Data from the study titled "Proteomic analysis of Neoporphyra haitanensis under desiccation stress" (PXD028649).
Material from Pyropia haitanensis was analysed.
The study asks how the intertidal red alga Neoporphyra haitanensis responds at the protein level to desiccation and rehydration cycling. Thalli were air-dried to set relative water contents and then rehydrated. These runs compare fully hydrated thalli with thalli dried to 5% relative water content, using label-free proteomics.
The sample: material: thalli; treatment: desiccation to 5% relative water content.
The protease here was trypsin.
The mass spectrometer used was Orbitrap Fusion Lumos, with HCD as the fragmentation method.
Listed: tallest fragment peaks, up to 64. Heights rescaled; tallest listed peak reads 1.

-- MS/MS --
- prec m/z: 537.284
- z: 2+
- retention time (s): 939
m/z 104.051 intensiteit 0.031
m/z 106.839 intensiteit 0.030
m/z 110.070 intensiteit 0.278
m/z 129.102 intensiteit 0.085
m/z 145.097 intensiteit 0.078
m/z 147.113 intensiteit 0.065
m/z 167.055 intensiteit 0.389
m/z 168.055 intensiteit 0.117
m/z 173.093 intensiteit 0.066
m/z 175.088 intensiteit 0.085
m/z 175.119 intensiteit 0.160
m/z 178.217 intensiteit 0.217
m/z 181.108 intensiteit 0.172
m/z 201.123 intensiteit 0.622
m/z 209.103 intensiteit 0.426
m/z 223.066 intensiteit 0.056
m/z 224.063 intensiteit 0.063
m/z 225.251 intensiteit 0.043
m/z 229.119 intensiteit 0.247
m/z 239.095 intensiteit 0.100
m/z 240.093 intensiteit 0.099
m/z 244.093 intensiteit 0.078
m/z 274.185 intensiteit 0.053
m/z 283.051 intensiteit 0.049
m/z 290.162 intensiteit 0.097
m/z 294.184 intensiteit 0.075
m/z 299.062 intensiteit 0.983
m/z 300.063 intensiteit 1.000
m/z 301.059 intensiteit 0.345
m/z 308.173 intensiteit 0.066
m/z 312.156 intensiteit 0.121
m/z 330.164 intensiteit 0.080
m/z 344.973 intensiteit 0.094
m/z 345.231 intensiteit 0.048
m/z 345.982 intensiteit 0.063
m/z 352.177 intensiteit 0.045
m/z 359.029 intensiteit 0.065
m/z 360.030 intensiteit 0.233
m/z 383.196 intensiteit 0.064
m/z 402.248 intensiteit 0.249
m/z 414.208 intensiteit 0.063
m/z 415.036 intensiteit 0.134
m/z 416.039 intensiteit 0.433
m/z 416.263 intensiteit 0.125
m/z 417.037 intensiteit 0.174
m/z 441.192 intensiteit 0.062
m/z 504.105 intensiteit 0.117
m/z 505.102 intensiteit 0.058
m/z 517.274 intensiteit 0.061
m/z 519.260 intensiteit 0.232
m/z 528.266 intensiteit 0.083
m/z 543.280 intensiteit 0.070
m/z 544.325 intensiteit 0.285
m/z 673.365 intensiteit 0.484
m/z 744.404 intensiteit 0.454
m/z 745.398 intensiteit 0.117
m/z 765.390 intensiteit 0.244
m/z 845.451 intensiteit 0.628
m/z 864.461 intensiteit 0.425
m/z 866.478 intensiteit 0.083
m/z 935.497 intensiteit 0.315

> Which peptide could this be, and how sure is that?
DLTAEQAAVR [high]

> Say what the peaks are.
- y1, 175.119
- a2, 201.123
- b2, 229.119
- y2, 274.185
- b3-H2O, 312.156
- b3, 330.164
- y3, 345.231
- b4-H2O, 383.196
- y4, 416.263
- y5, 544.325
- y6, 673.365
- y7, 744.404
- y8, 845.451

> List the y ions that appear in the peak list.
y1, y2, y3, y4, y5, y6, y7 and y8.

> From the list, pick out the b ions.
b2 and b3.